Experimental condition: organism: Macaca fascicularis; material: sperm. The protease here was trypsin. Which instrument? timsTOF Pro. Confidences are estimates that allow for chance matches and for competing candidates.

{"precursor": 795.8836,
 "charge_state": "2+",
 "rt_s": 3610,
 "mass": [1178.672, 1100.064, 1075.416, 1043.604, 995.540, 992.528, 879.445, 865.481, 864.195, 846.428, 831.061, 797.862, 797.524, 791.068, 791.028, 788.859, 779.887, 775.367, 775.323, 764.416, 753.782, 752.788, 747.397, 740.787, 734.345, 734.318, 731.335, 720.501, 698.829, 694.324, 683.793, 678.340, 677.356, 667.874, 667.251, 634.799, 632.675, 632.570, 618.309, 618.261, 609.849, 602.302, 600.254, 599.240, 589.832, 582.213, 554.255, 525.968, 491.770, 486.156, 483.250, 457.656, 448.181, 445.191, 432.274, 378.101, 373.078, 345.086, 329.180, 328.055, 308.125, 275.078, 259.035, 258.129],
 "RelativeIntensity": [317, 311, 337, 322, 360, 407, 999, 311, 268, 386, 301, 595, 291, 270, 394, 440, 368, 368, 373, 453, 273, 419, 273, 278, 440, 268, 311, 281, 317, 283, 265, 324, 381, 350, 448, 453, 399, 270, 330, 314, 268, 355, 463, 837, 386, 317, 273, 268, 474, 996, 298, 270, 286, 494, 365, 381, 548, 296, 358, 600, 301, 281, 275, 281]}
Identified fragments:
* 764.416 = y6
* 879.445 = y7 +D
* 992.528 = y8 +L
* 609.849 = y10^2 +LL
* 259.035 = b2 +C(+39.99)D
* 373.078 = b3 +N
* 486.156 = b4 +L
* 599.240 = b5 +L
* 747.397 = y6-NH3
* 582.213 = b5-NH3
* 345.086 = a3
Putative peptide: C(+39.99)DNLLLDKDFNIK
Confidence: medium, 75%
Neutral mass: 1589.753 Da